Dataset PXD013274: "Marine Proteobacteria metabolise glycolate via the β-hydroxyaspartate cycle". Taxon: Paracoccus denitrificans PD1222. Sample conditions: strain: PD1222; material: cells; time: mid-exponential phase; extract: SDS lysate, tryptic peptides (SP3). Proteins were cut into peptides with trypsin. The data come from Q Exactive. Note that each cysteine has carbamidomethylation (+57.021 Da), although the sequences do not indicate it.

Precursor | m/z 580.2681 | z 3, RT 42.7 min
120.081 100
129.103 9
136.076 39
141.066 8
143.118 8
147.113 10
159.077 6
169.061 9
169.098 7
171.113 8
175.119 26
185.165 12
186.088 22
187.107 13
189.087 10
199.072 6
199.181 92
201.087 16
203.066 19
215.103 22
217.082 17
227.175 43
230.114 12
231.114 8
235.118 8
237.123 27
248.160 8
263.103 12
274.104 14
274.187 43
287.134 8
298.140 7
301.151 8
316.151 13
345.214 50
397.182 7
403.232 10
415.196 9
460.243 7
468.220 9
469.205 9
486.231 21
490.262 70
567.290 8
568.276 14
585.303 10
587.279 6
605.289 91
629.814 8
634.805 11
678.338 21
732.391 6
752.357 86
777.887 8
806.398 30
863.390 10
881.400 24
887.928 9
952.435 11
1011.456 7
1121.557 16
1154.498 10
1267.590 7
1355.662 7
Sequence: ANTQAVSDAEFDSEVR [confident, 99%]
Modifications: none; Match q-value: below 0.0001; From protein: Thioredoxin (Pden_2793, A1B5T3); Protein positions: 2-17; Protein's organism: Paracoccus denitrificans; Precursor neutral mass: 1737.782 Da; Stretches of unproven order: A1-N2, S7-D8
Peak assignments:
imm. F: 120.081
internal-AV-CO: 143.118
b2-NH3: 169.061
internal-VS-H2O: 169.098
internal-AV: 171.113
y1: 175.119
b2: 186.088
internal-VS: 187.107
internal-SE-CO: 189.087
internal-SE-H2O: 199.072
internal-AE: 201.087
internal-SD: 203.066
internal-SE: 217.082
internal-TQ: 230.114
y4-NH3^2: 237.123
internal-FD: 263.103
internal-SDA: 274.104
y2: 274.187
b3: 287.134
internal-SEV-H2O: 298.140
internal-TQA: 301.151
internal-SEV: 316.151
b4-H2O: 397.182
y3: 403.232
b4: 415.196
b5-H2O: 468.220
b5-NH3: 469.205
b5: 486.231
y4: 490.262
b6-H2O: 567.290
b6-NH3: 568.276
b6: 585.303
y5-H2O: 587.279
y5: 605.289
y6: 752.357
y7-H2O: 863.390
y7: 881.400
y8: 952.435
y10: 1154.498
Likely also present: IIVDTYGGAAPHGGGAFSGKDPTK (4+, m/z 579.80): y1 147.113, b2 227.175, y2 248.160, y3 345.214, y4 460.243, y7 732.391, y12 1121.557